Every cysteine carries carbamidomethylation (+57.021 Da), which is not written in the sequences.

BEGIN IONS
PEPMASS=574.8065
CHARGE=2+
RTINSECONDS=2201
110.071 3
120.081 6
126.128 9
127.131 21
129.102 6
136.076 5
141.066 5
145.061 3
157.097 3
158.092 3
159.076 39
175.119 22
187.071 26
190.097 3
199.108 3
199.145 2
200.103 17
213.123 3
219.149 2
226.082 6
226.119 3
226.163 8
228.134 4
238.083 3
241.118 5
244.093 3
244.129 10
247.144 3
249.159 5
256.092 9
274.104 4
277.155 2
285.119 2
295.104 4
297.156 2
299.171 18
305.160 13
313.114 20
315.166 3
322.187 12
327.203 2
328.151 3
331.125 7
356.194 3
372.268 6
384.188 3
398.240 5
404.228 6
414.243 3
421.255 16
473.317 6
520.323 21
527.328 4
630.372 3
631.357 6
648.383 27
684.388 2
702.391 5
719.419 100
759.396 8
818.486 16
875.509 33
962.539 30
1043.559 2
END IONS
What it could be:
#1 DASGVAQVVFR [very strong, 99%]
Mods: none; Molecular formula: C50H81N15O16; Bond coverage: 9 of 10; From protein: Aspartate--tRNA(Asp/Asn) ligase (aspS, A0AA45R6E3); Position in protein: 41-51; Organism: Actinosynnema pretiosum
Peak labels: 175.119 -> y1+; 322.187 -> y2+; 421.255 -> y3+; 520.323 -> y4+; 648.383 -> y5+; 719.419 -> y6+; 818.486 -> y7+; 875.509 -> y8+; 962.539 -> y9+; 187.071 -> b2+; 274.104 -> b3+; 331.125 -> b4+; 158.092 -> y1-NH3+; 305.160 -> y2-NH3+; 404.228 -> y3-NH3+; 631.357 -> y5-NH3+; 702.391 -> y6-NH3+; 256.092 -> b3-H2O+; 313.114 -> b4-H2O+; 159.076 -> a2+; 129.102 -> internal-GV-CO; 145.061 -> internal-SG; 157.097 -> internal-GV; 199.145 -> internal-VV; 200.103 -> internal-AQ; 219.149 -> internal-VF-CO; 226.119 -> internal-SGV-H2O; 228.134 -> internal-QV; 244.129 -> internal-SGV; 247.144 -> internal-VF; 299.171 -> internal-VAQ; 315.166 -> internal-ASGV; 327.203 -> internal-QVV; 356.194 -> internal-GVAQ; 398.240 -> internal-VAQV; 120.081 -> F immonium

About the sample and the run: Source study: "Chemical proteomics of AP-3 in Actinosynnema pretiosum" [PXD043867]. The specimen is from Actinosynnema pretiosum. Sample details: strain: ATCC 31280; material: mycelium cell lysate; genotype: wild type; extract: photoaffinity probe pull-down, streptavidin enrichment; tmt mix: dead-YNE control probe (126) and QG-YNE AP-3 probe (127). Digest: trypsin. Instrument: Orbitrap Fusion Lumos, HCD.